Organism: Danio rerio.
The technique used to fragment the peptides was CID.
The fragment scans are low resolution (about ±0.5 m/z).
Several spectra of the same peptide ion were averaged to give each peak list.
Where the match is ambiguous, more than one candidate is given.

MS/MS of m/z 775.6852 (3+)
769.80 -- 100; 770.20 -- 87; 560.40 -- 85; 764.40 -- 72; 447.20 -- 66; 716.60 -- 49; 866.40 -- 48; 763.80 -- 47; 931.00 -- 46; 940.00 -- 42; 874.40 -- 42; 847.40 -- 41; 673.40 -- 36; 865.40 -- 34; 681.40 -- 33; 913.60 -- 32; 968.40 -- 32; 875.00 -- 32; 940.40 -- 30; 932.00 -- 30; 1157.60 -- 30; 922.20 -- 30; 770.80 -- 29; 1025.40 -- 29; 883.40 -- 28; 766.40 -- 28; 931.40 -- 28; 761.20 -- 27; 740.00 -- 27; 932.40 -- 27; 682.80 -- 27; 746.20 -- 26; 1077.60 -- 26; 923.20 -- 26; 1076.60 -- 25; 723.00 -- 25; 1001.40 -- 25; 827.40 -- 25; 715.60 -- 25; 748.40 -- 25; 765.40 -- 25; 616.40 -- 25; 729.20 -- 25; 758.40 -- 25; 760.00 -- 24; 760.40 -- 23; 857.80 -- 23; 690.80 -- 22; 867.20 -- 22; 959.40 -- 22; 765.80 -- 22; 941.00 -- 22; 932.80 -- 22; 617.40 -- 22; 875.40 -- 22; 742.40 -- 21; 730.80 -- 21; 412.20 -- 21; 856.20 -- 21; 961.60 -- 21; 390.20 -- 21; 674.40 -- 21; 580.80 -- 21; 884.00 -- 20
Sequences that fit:
1. ATHSAGGFSMSGSADNSSIIGNEK (0.90)
PTMs: none
Bond coverage: 10 of 23
Fragment ions:
390.20 y3
447.20 y4
560.40 y5
580.80 b13-H2O 2+
616.40 b14-H2O 2+
673.40 y6
674.40 y6 M+1
682.80 b15 2+
729.20 b8
730.80 b16-H2O 2+
740.00 b16 2+
742.40 y7-H2O
760.40 y7
769.80 precursor-H2O 3+
847.40 y8
883.40 b19 2+
940.00 b20 2+
961.60 y9
968.40 b21 2+
1025.40 b22 2+
1076.60 y10